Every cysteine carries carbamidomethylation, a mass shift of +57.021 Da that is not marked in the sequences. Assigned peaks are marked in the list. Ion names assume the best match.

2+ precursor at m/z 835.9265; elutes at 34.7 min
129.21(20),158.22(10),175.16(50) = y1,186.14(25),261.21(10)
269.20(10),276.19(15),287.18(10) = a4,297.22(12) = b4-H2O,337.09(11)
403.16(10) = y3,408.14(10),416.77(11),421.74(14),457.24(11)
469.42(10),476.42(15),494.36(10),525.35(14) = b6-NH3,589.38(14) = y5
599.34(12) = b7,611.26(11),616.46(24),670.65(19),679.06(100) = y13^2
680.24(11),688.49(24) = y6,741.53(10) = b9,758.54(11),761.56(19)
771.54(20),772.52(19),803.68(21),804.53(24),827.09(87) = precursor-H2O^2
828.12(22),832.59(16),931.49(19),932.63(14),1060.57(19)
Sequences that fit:
* DAGARAGAAELVADLDR, probable, 95%
Modifications: none; Theoretical neutral mass: 1669.8384 Da; Precursor mass error: +0.1 ppm; Explained intensity: 43%; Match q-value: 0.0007; Source protein: Proline--tRNA ligase (proS, A0QVM0); Species: Mycolicibacterium smegmatis; Precursor neutral mass: 1669.838 Da; Order not fixed by the main ion series: D1-A4, R5-G7, E10-L11, A13-D14, L15-D16

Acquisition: Sample species: Mycolicibacterium smegmatis. Digestion: trypsin. The peptides were measured on Orbitrap Fusion. Fragment m/z values are accurate only to about 0.5.